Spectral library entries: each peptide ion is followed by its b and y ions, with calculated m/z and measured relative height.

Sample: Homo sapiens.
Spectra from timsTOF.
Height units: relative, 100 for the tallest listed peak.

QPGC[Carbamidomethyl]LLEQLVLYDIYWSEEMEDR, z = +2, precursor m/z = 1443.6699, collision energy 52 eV
1) (679.272,69) [y(5)]
2) (798.381,54) [b(7)]
3) (808.314,89) [y(6)]
4) (895.346,43) [y(7)]
5) (1081.426,81) [y(8)]
6) (1472.600,100) [y(11)]
7) (1635.663,50) [y(12)]

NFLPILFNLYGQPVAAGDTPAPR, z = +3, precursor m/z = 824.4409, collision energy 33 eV
1) (262.119,40) [b(2)]
2) (375.203,33) [b(3)]
3) (440.262,17) [y(4)]
4) (526.280,100) [y(11)^2]
5) (585.340,15) [b(5)]
6) (656.336,31) [y(6)]
7) (698.424,33) [b(6)]
8) (713.358,28) [y(7)]
9) (756.894,47) [y(15)^2]
10) (784.395,21) [y(8)]
11) (813.915,26) [y(16)^2]
12) (845.492,32) [b(7)]
13) (855.432,27) [y(9)]
14) (943.992,62) [y(18)^2]
15) (954.500,15) [y(10)]
16) (1049.060,43) [y(20)^2]
17) (1051.553,22) [y(11)]
18) (1072.619,39) [b(9)]
19) (1105.602,50) [y(21)^2]
20) (1236.633,22) [y(13)]

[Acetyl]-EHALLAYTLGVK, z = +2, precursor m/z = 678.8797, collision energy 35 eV
1) (246.181,12) [y(2)]
2) (303.203,17) [y(3)]
3) (309.119,28) [b(2)]
4) (380.156,55) [b(3)]
5) (416.287,16) [y(4)]
6) (493.241,55) [b(4)]
7) (517.334,36) [y(5)]
8) (606.325,19) [b(5)]
9) (677.362,39) [b(6)]
10) (680.398,47) [y(6)]
11) (751.435,100) [y(7)]
12) (840.425,7) [b(7)]
13) (864.519,64) [y(8)]
14) (941.473,5) [b(8)]
15) (977.603,83) [y(9)]
16) (1048.640,55) [y(10)]
17) (1054.557,11) [b(9)]
18) (1111.578,19) [b(10)]
19) (1185.699,9) [y(11)]
20) (1210.647,5) [b(11)]

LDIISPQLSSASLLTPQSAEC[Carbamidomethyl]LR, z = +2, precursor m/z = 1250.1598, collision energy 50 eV
1) (342.202,92) [b(3)]
2) (455.286,64) [b(4)]
3) (542.318,46) [b(5)]
4) (639.371,75) [b(6)]
5) (648.313,38) [y(5)]
6) (767.430,55) [b(7)]
7) (863.404,34) [y(7)]
8) (880.514,30) [b(8)]
9) (960.457,75) [y(8)]
10) (1054.578,40) [b(10)]
11) (1061.504,100) [y(9)]
12) (1174.589,39) [y(10)]
13) (1212.647,37) [b(12)]
14) (1374.705,30) [y(12)]
15) (1438.815,37) [b(14)]
16) (1539.863,47) [b(15)]
17) (1619.806,25) [y(15)]